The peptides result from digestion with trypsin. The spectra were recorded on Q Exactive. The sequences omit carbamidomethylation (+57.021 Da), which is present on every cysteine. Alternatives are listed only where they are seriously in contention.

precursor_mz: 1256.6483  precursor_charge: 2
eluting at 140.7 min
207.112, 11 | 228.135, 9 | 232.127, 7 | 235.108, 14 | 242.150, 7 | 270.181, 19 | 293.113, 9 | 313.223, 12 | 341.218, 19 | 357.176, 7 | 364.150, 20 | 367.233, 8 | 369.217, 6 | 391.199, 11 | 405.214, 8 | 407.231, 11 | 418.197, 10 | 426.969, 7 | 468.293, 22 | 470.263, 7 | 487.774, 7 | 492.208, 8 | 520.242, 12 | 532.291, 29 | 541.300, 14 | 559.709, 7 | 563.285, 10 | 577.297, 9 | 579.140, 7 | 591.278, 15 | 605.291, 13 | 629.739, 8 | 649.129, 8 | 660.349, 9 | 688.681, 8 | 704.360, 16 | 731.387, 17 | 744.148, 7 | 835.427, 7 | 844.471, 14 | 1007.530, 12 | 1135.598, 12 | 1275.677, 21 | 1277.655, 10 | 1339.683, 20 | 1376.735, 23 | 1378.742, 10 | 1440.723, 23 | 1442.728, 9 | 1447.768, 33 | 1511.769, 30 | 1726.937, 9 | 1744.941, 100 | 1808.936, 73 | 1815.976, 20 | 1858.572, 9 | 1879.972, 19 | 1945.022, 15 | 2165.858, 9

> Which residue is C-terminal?
R = arginine.

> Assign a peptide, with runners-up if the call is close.
LGVAYEAPTVATGFGAYLAQPLM(+15.99)R [0.99]

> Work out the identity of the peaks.
int. GVA 228.135
b3 270.181
a4 313.223
b4 341.218
int. AYE 364.150
int. GVAY 391.199
int. GAYL 405.214
y4-CH4SO 468.293
int. PTVAT 470.263
y4 532.291
y5 660.349
b7 704.360
y6 731.387
y7 844.471
y8 1007.530
y10 1135.598
y12-CH4SO 1275.677
y12 1339.683
y13-CH4SO 1376.735
y13 1440.723
y14-CH4SO 1447.768
y14 1511.769
y17-CH4SO 1744.941
y17 1808.936
y18-CH4SO 1815.976
y18 1879.972
y19-CH4SO 1945.022

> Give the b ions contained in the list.
b3, b4 and b7.

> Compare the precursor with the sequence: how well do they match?
By calculation the m/z is 1256.6489, which means an error of -0.5 ppm.

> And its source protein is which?
Proteasome subunit beta type-4 (N3, A0A024CHG3), residues 165 to 188; number of other genes with the same peptide: 1.

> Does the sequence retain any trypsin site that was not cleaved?
None were missed.